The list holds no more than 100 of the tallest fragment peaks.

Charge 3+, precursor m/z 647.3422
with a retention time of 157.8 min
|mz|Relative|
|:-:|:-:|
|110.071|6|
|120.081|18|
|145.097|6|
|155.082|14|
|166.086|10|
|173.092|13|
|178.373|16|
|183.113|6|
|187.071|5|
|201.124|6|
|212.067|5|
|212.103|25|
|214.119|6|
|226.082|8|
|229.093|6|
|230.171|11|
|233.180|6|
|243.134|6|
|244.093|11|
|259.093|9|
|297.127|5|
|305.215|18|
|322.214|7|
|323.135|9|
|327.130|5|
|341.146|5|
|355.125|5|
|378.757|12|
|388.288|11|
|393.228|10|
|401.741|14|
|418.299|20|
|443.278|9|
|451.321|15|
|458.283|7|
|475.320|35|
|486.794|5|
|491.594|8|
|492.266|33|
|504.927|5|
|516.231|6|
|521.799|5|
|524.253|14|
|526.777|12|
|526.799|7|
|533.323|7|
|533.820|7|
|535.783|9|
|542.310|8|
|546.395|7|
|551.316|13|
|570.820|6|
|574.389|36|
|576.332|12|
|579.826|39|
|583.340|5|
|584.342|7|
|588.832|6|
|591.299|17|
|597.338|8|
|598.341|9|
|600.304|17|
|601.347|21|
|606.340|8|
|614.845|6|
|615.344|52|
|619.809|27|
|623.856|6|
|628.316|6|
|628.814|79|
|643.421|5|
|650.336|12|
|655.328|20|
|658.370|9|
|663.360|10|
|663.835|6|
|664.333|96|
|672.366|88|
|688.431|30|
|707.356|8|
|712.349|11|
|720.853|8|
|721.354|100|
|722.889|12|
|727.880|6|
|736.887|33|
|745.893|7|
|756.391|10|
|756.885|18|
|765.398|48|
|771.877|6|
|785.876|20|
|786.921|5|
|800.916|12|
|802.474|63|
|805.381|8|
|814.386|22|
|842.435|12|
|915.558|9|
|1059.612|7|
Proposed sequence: [TMTpro]-LGVNNISGIEEVNMF
Chance of being right: 0.99
Next best: -
Modifications: a TMTpro tag on the N-terminus
Elemental formula: C79[13C]7H139N19[15N]2O27S
Precursor error: +0.1 ppm
Organism: Mus musculus
Termini: one end was not made by the enzyme
Residues whose order the peaks leave open: S7-G8, I9-N13
Assignments: 120.08 is immonium F | 166.09 is y1 | 297.13 is y2 | 305.22 is tag ion | 418.30 is b1 | 475.32 is b2 | 546.40 is a3 | 574.39 is b3 | 688.43 is b4 | 802.47 is b5 | 915.56 is b6 | 1059.61 is b8

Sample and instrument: The sample was sourced from Mus musculus. Pancreas ground under liquid nitrogen, lysed with SDC, S-trap tryptic digestion, TMTpro 16-plex labelling, Fe-NTA phosphopeptide enrichment, nanoLC Orbitrap Fusion Lumos with FAIMS, DDA hrMS2. Sample conditions: material: pancreas tissue; extract: phosphopeptide enrichment (Fe-NTA). Proteolytic enzyme: trypsin. MS/MS on Orbitrap Fusion Lumos, fragmentation by HCD.